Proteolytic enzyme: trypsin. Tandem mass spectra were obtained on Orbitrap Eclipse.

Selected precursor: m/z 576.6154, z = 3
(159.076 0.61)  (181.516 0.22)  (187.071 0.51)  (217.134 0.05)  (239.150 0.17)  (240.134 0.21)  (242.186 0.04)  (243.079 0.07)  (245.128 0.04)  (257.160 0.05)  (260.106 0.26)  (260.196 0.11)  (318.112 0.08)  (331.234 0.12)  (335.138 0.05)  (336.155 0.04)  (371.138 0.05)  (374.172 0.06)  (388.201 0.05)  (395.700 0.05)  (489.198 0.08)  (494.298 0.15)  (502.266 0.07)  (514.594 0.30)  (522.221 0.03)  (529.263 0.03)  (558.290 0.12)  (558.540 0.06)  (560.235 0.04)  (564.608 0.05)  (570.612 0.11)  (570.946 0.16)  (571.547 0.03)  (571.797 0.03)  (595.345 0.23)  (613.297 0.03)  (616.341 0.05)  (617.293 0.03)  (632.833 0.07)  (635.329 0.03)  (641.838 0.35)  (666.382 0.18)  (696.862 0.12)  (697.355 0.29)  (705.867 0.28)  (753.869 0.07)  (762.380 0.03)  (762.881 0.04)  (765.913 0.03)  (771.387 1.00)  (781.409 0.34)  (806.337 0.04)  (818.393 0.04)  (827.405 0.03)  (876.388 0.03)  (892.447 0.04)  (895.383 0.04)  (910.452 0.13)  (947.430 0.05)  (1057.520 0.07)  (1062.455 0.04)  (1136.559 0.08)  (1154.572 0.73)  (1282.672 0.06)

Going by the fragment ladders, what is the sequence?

Converting the precursor at m/z 576.6154 (3+) to neutral mass gives 1726.824 Da.

y ladder, read from the C-terminal end, beginning with water plus a proton (19.018):
y2 260.196: +241.178 = a mass that would fit K + L/I
y3 331.234: +71.038 = A
y4 494.298: +163.064 = Y
y5 595.345: +101.047 = T
y6 666.382: +71.037 = A
y7 781.409: +115.027 = D
y8 910.452: +129.043 = E
y9 1057.520: +147.068 = F
y10 1154.572: +97.052 = P
y11 1282.672: +128.100 = K
Spacing between the final y ion and MH+: 445.16 = residues left unassigned

With a proton (1.007) as the starting point, the b ladder from the N-terminus reads:
b? 187.071: +186.064 = a mass that would fit W, or A + D, or E + G
b? 318.112: +131.041 = M
b? 818.393: +500.281 = residues left unassigned
b? 947.430: +129.037 = E
b? 1062.455: +115.025 = D

Between the cleavages of b 318.112 and y 1282.672, by the precursor mass: 128.05 = Q

Putting the steps together: [186.064]MQKPFEDATYA[241.178]. This is not a full sequence.

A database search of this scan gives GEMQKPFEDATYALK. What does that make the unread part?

186.064: GE, 186.064 by calculation
241.178: LK, 241.179 by calculation
The whole peptide comes to 1726.824 Da, against 1726.824 measured.

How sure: firm
Marked peaks: y13++ at 771.387, y10+ at 1154.572, a2+ at 159.076, b2+ at 187.071, y11++ at 641.838, y7+ at 781.409, y13+++ at 514.594, y12-NH3++ at 697.355, y12++ at 705.867, internal-MQ at 260.106, y5+ at 595.345, y6+ at 666.382, parent-H2O+++ 13C at 570.946, y4+ at 494.298, y8+ at 910.452, y3+ at 331.234, y12-H2O++ at 696.862, y2+ at 260.196, parent-H2O+++ at 570.612, y10-H2O+ at 1136.559, internal-PFED at 489.198, b3+ at 318.112, internal-KPFE at 502.266, y9+ at 1057.520, y11-H2O++ at 632.833, y11+ at 1282.672, internal-PFE at 374.172, internal-PF-CO at 217.134, internal-QK at 257.160, b8+ at 947.430, internal-MQK at 388.201, internal-PFEDA at 560.235, b7+ at 818.393, y13-NH3++ at 762.881, b9+ at 1062.455, y2-H2O+ at 242.186, internal-ATY at 336.155, y8-H2O+ at 892.447, internal-PF at 245.128, y13-H2O++ at 762.380, y9++ at 529.263